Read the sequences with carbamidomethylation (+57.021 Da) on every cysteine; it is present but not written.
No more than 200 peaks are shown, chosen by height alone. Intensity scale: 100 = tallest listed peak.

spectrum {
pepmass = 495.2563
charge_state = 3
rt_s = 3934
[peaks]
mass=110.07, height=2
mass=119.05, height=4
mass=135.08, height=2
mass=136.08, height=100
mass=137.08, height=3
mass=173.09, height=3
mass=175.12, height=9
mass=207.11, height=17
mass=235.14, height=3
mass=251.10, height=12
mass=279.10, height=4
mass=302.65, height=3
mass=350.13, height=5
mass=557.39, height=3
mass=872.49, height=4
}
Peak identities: 175.12 = y1 +R; 557.39 = y4 +IRI; 872.49 = y7 +AED; 350.13 = b3 +YAD; 207.11 = a2; 251.10 = int DY-CO; 279.10 = int DY; 136.08 = immonium Y; 137.08 = immonium Y 13C
Top candidate: YADYVAEDIRIR
Est. probability: 90%
Lower-ranked matches: none
Modifications: none; Monoisotopic mass: 1482.7467 Da; Precursor error: +0.3 ppm; Intensity explained: 89%; Residues the ladder does not order: Y1-D3, Y4-V5, A6-D8, I9-I11

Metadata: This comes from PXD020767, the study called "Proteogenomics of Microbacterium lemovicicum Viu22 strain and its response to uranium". Sampled organism(s): Microbacterium sp. LEw-1055. Experimental condition: strain: Viu22. Proteins were digested with trypsin. Instrument = Q Exactive HF.